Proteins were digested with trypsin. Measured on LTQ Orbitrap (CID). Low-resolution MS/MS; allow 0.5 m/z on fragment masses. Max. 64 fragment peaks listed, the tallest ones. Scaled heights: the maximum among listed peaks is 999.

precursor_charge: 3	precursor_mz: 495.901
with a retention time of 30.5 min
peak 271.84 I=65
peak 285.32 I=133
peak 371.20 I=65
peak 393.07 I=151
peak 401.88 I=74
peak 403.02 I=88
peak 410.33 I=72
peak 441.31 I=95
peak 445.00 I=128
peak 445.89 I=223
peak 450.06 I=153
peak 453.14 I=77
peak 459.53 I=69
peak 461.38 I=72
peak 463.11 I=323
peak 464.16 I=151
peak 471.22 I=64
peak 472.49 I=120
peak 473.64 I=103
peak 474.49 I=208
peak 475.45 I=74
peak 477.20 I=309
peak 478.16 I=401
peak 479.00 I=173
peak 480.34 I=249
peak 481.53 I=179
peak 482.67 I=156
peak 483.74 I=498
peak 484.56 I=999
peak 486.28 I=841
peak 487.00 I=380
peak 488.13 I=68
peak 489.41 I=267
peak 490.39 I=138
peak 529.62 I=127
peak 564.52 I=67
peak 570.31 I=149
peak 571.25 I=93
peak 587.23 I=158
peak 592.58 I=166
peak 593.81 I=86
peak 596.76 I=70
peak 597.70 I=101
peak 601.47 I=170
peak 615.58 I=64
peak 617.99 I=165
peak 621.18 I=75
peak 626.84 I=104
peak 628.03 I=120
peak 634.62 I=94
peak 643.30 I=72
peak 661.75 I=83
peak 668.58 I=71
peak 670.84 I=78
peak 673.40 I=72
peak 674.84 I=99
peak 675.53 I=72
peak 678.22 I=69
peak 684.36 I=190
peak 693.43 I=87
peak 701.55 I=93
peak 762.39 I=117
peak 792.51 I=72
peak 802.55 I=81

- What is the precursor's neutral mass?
  1484.681 Da; that is (m/z − 1.00728) times 3.

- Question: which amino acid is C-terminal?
  Lysine, symbol K.

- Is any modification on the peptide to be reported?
  No, none to report.

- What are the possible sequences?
  HFWVNTNSEHSK (confidence 99%)

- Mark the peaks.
  371.20 = y_3, 401.88 = y_7++, 453.14 = b_3-H2O, 471.22 = b_3, 570.31 = b_4, 587.23 = y_5, 601.47 = y_10++, 626.84 = b_10++, 674.84 = y_11++, 684.36 = b_5, 802.55 = y_7

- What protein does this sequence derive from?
  C3H1-type domain-containing protein (Tb11.46.0009, Q386W1), residues 313 to 324.

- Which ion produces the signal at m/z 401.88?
  Peak at m/z 401.88, assigned y_7++: the last 7 residues (TNSEHSK), charge 2+.

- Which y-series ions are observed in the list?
  y3, y5, y7, y10 and y11.

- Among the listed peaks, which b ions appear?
  b3, b4, b5 and b10.